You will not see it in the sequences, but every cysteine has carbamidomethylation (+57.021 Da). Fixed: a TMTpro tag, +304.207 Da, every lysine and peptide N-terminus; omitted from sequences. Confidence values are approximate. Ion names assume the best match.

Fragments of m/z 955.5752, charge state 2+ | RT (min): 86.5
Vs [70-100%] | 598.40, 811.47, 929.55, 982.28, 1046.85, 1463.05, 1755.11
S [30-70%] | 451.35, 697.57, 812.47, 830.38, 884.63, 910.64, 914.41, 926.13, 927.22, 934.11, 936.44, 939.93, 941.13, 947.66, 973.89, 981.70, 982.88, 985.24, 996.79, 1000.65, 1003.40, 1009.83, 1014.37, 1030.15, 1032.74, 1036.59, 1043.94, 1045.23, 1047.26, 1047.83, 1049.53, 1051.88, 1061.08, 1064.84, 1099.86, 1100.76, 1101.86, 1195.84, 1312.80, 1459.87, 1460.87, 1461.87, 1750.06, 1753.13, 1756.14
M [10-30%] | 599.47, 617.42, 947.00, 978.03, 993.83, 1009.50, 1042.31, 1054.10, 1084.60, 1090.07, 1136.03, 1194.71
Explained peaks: 598.40 (y2), 929.55 (b7), 811.47 (y4), 1312.80 (b11), 812.47 (y4 isotope), 451.35 (y1), 1461.87 (y11), 981.70 (y6), 1000.65 (b8), 1459.87 (b12), 910.64 (y5), 830.38 (b6), 697.57 (y3), 1460.87 (b12 isotope), 599.47 (y2 isotope), 1194.71 (y8), 617.42 (b4)
Hits:
1) GSPAVNVAVNVFK (prob. 0.99)
PTMs: only the fixed ones; Chemical formula: C75[13C]14H146N18[15N]4O23; Monoisotopic mass: 1909.1282 Da; Share of listed intensity explained: 29%; Bonds covered: 10 of 12; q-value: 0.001; Measured neutral mass: 1909.136 Da

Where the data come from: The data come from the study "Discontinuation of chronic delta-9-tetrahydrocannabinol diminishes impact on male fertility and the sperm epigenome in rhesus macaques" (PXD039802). Taxonomy: Macaca mulatta. The sample: run type: fraction series; material: seminal fluid; mixed conditions: pre-THC, moderate THC, heavy THC and post-discontinuation samples plus pooled reference. enzyme=trypsin. Run on Orbitrap Fusion. Fragment tolerance: 0.5 m/z.